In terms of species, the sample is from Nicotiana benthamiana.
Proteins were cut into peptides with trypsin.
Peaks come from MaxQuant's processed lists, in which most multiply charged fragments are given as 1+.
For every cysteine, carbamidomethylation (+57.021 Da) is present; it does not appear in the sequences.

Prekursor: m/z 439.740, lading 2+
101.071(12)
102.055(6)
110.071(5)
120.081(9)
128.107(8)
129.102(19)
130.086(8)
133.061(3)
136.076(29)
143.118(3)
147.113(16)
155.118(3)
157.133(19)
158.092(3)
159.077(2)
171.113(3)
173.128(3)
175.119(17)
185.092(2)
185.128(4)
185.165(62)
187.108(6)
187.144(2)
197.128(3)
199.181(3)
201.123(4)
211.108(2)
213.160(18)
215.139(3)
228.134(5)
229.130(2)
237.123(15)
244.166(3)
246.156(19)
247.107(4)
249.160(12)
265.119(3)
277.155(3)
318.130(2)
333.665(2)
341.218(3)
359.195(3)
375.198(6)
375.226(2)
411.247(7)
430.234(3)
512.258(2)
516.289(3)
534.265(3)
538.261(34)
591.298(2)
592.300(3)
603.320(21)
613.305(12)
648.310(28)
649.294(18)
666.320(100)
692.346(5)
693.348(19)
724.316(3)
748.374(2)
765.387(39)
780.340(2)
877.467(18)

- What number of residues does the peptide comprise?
  Number of residues: 7.

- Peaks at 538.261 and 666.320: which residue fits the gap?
  Taking the difference yields 128.059, in agreement with glutamine (Q), residue mass 128.059.

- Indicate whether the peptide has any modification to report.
  No, there is none to report.

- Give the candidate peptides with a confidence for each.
  IVQYEAR
P(correct): 0.99
Other possibilities: none

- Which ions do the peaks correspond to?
  175.119 is y1, 246.156 is y2, 375.198 is y3, 538.261 is y4, 666.320 is y5, 333.665 is y5++, 765.387 is y6, 213.160 is b2, 341.218 is b3, 158.092 is y1-NH3, 229.130 is y2-NH3, 648.310 is y5-H2O, 649.294 is y5-NH3, 185.165 is a2, 228.134 is int. VQ, 101.071 is imm. Q, 102.055 is imm. E, 136.076 is imm. Y

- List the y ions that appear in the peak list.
  y1, y2, y3, y4, y5 and y6.

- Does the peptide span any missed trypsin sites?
  It has none.

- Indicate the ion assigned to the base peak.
  At m/z 666.320 the ion is y5, which denotes the last 5 residues (QYEAR), charge 1+.

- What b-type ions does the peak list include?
  b2 and b3.